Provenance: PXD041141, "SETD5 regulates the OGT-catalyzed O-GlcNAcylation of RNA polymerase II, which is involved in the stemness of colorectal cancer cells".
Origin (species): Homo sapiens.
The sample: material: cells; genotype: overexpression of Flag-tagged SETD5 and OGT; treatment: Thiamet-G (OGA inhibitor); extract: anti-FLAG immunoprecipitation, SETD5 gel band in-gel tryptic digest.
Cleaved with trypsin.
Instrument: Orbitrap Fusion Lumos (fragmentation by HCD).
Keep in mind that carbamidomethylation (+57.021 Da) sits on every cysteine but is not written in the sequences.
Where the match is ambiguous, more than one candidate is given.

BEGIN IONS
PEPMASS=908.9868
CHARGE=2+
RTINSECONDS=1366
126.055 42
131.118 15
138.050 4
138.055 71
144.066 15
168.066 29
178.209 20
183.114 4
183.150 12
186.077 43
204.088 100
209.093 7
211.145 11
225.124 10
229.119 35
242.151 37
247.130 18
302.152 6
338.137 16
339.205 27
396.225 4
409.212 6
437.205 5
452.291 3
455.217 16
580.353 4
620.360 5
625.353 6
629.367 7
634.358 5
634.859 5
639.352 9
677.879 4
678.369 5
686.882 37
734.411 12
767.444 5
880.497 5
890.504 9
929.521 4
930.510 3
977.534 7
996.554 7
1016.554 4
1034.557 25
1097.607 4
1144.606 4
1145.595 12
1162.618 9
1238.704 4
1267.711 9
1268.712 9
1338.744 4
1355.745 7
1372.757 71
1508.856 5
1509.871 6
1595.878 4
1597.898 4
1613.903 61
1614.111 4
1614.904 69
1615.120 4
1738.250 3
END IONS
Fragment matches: y7 734.41 | y9 +GV 890.50 | y10 +S 977.53 | y11 +G 1034.56 | y12 +Q 1162.62 | y14 +PL 1372.76 | y14²⁺ 686.88 | b2 +LQ 242.15 | b3 +P 339.21 | b4 +L 452.29 | b5 +Q 580.35 | b9 880.50 | b13 1338.74 | b15 +GL 1508.86 | y11-H2O 1016.55 | y12-H2O 1144.61 | y12-NH3 1145.60 | y14-H2O²⁺ 677.88 | y14-NH3²⁺ 678.37 | b2-NH3 225.12 | oxonium HexNAc fragment 138.06 | oxonium HexNAc fragment 144.07 | oxonium HexNAc-2H2O 168.07 | oxonium HexNAc-H2O 186.08 | oxonium HexNAc 204.09 | Y0 1613.90 | int PL-CO 183.15 | int PL 211.15 | int PLQG 396.23 | b15 M+1 1509.87 | Y0 M+1 1614.90
Proposed sequence: LQPLQGSGVKTQTGLS with O-linked sugar of composition HexNAc1 (+203.079 Da) (unlocalised)
P(correct): 0.90
Precursor neutral mass: 1815.959 Da